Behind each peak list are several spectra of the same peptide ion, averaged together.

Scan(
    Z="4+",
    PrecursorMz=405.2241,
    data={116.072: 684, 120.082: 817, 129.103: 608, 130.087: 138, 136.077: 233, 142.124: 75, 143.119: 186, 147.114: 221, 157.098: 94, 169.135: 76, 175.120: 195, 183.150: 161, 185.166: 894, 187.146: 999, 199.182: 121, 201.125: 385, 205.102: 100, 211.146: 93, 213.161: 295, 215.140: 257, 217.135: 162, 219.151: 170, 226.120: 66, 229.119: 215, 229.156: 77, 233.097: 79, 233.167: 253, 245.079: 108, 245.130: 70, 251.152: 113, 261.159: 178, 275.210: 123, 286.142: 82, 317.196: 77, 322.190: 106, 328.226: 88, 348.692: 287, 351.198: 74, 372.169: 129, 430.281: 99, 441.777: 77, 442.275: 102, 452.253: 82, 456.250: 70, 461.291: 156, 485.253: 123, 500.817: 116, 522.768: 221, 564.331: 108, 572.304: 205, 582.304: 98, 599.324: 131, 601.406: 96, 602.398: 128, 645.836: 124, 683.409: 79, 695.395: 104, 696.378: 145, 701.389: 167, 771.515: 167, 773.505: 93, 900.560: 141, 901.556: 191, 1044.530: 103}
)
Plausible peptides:
#1 TILFVDEVHRFNK: firm, 99%
Modifications: none | Bonds covered: 8 of 12 | From protein: Replication-associated recombination protein A (rarA, P0AAZ4)
What each peak is: a2 (187.146) | F immonium (120.082) | y1-18 (129.103) | b2 (215.140) | y8^2 (522.768) | y1 (147.114) | y9^2 (572.304) | y2 (261.159) | y5 (701.389) | y1-17 (130.087) | y10^2 (645.836) | y4 (564.331) | y8 (1044.530) | b3 (328.226) | y5^2 (351.198) | y7-18^2 (456.250)

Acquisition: Sample origin: Escherichia coli. Fragmentation was carried out by HCD.